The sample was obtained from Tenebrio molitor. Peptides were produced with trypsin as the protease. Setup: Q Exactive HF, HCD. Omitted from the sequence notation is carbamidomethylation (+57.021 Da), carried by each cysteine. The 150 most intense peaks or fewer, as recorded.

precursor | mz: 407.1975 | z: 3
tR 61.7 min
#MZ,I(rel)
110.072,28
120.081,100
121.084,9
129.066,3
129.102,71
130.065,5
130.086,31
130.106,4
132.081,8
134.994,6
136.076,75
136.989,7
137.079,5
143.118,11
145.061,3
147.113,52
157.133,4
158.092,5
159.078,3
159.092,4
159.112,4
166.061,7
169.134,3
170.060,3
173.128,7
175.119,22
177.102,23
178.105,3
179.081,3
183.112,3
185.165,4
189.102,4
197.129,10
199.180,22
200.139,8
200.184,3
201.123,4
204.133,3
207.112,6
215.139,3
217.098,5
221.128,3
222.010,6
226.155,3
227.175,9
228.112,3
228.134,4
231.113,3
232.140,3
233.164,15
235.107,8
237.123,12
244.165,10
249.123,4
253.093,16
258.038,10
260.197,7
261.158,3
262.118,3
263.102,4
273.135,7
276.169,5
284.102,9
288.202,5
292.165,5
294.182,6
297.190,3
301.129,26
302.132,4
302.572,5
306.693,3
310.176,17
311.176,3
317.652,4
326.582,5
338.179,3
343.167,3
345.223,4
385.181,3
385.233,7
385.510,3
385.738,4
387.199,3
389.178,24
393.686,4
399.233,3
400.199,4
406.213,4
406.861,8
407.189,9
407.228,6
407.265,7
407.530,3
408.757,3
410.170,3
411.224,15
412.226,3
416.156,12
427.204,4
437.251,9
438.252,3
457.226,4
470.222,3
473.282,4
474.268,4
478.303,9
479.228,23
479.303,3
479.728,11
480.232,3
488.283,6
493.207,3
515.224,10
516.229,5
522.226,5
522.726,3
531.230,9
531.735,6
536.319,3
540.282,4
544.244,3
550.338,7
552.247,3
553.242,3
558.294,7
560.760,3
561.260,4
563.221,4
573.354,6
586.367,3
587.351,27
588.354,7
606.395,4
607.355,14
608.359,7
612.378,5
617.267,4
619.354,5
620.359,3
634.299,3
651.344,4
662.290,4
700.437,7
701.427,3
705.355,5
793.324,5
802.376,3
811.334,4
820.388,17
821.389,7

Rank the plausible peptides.
VYHDFFTYK, 0.99

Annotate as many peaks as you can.
| m/z | ion |
|---|---|
| 110.072 | imm(H) |
| 120.081 | imm(F) |
| 121.084 | imm(F) isotope |
| 129.102 | y1-H2O+ |
| 130.086 | y1-NH3+ |
| 130.106 | y1-H2O+ isotope |
| 136.076 | imm(Y) |
| 137.079 | imm(Y) isotope |
| 147.113 | y1+ |
| 292.165 | y2-H2O+ |
| 310.176 | y2+ |
| 311.176 | y2+ isotope |
| 400.199 | b3+ |
| 410.170 | int. DFF |
| 411.224 | y3+ |
| 412.226 | y3+ isotope |
| 416.156 | int. YHD |
| 470.222 | y7-H2O++ |
| 479.228 | y7++ |
| 479.728 | y7++ isotope |
| 480.232 | y7++ 2nd isotope |
| 515.224 | b4+ |
| 516.229 | b4+ isotope |
| 540.282 | y4-H2O+ |
| 552.247 | y8-NH3++ |
| 558.294 | y4+ |
| 560.760 | y8++ |
| 561.260 | y8++ isotope |
| 563.221 | int. YHDF |
| 634.299 | a5+ |
| 662.290 | b5+ |
| 705.355 | y5+ |
| 802.376 | y6-H2O+ |
| 820.388 | y6+ |
| 821.389 | y6+ isotope |

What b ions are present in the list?
b3, b4 and b5.

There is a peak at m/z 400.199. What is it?
The peak at m/z 400.199 is assigned to b3+, which represents the first 3 residues (VYH), charge 1+.

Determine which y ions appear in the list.
y1, y2, y3, y4, y5, y6, y7 and y8.